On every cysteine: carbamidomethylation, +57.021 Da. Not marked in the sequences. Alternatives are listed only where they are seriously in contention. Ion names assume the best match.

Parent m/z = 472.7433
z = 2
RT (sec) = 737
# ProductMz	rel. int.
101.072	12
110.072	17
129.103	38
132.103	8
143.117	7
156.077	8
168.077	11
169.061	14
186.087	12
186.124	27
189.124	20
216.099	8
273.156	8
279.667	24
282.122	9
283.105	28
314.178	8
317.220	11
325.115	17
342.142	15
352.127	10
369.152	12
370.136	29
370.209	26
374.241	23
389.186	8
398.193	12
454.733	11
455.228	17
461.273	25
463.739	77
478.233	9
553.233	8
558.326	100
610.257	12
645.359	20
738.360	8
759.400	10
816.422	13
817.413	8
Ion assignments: 132.103 is y1 +L | 189.124 is y2 +G | 317.220 is y3 +K | 374.241 is y4 +G | 461.273 is y5 +S | 558.326 is y6 +P | 279.667 is y6^2 | 645.359 is y7 +S | 759.400 is y8 +N | 816.422 is y9 +G | 186.087 is b2 +QG | 314.178 is y7-H2O^2 | 168.077 is b2-H2O | 169.061 is b2-NH3 | 282.122 is b3-H2O | 283.105 is b3-NH3 | 369.152 is b4-H2O | 370.136 is b4-NH3 | 553.233 is b6-H2O | 610.257 is b7-H2O | 738.360 is b8-H2O | 398.193 is b9-H2O^2 | 101.072 is a1 | 463.739 is precursor-H2O^2 | 186.124 is int. GK | 273.156 is int. SGK | 370.209 is int. PSGK
Peptide matches:
- QGNSPSGKGL: 0.50
- QGNSPSGKGI: 0.50
The I/L forms fit the peaks equally well.
Observed mass: 943.472 Da

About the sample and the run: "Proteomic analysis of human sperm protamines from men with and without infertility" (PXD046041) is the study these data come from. The specimen is from Homo sapiens. Experimental condition: material: sperm; extract: acid-extracted protamines, gel bands of protamine 1 and 2. Protein digestion was performed with chymotrypsin. The instrument used was Orbitrap Fusion Lumos.